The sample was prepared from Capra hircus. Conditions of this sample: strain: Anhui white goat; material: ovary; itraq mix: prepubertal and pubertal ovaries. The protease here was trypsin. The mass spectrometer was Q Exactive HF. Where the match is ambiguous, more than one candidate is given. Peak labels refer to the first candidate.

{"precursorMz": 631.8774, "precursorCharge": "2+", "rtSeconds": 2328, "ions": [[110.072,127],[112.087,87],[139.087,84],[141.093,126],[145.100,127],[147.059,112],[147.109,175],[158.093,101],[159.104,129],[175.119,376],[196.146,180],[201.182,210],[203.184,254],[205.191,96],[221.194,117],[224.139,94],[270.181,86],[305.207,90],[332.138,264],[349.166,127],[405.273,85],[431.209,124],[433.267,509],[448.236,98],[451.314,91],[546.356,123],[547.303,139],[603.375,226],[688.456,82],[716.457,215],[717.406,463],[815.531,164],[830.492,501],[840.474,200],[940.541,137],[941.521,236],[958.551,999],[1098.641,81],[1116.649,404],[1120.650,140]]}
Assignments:
imm. R-17 112.087
y1-17 158.093
y1 175.119
int. GLV 270.181
y2-17 332.138
y2 349.166
a1 405.273
y3-17 431.209
b1 433.267
y3 448.236
b2 546.356
y4 547.303
b3 603.375
b4 716.457
y6 717.406
b5 815.531
y7 830.492
Assignment: (itraq8)-QLGLVVC(pam)R
Certainty: 90%
Could also be: none in contention
Formula: C48[13C]7H99N16[15N]O14S; Precursor mass error: -6.4 ppm; Matched intensity: 46%; Cleavages seen: 7 of 7; Protein's organism: Capra hircus; Observed mass: 1261.740 Da